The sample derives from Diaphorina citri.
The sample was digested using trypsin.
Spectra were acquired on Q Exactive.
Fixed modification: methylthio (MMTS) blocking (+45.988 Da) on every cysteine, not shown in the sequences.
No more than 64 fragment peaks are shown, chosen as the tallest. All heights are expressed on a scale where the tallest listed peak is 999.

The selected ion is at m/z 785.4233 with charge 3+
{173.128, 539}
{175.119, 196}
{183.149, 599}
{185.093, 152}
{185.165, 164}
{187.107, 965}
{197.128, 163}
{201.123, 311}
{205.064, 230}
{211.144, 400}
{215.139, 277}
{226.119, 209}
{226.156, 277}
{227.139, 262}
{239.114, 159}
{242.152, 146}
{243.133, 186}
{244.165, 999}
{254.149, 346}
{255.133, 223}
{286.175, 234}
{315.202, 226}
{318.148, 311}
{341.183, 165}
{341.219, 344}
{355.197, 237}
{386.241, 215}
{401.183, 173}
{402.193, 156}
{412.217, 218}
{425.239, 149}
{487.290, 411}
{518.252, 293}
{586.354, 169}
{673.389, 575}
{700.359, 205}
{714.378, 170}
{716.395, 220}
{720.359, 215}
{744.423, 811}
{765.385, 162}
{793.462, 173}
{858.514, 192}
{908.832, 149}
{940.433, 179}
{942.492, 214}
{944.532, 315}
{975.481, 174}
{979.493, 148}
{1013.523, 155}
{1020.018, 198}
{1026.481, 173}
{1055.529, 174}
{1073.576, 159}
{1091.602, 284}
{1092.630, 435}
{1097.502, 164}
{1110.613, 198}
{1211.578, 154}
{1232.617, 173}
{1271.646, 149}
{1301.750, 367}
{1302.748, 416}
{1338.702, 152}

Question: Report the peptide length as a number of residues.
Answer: Length: 23 residues.

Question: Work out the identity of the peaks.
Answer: 187.107 is b2 | 226.156 is y2-18 | 227.139 is y2-17 | 244.165 is y2 | 286.175 is b3 | 315.202 is y3 | 341.183 is int TAAP | 355.197 is b4-18 | 386.241 is y4 | 487.290 is y5 | 518.252 is b5-18 | 586.354 is y6 | 673.389 is y7 | 720.359 is b7-18 | 744.423 is y8 | 940.433 is b9 | 944.532 is y10 | 1091.602 is y11 | 1301.750 is y13 | 1302.748 is y13 13C

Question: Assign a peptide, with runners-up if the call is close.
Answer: SVVSYTTSDLPIFSLASVTAAPK (confidence 0.99)

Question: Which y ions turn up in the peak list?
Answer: y2, y3, y4, y5, y6, y7, y8, y10, y11 and y13.